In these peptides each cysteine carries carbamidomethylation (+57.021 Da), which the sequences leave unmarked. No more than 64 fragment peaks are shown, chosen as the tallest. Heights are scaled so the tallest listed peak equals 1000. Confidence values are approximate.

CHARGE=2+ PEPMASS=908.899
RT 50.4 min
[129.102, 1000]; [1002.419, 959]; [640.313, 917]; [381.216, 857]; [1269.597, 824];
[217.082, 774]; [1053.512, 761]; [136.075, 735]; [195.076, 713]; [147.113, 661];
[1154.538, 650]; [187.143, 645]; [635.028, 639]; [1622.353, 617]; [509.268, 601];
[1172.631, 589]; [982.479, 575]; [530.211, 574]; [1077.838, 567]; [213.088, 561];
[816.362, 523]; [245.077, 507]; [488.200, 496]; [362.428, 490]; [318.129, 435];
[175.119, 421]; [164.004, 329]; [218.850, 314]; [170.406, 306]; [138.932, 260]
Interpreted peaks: 147.11 y1; 381.22 y3; 509.27 y4; 640.31 y5; 982.48 y8; 1053.51 y9; 1154.54 y10; 1269.60 y11; 129.10 y1-H2O; 213.09 b2-H2O; 530.21 b5-H2O; 318.13 internal TTD
What it could be:
#1 ETTDTDTADQVMQSFK, 99%
Chemical formula: C74H117N19O32S | Calculated mass: 1815.7833 Da | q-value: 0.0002 | Organism: Elysia crispata | Residues whose order the peaks leave open: E1-T5, D9-V11, S14-F15

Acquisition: Organism: Elysia crispata. Recorded for this sample: material: mucus; time: adult. Cleaved with trypsin. Spectra were acquired by HCD fragmentation; the instrument was Q Exactive.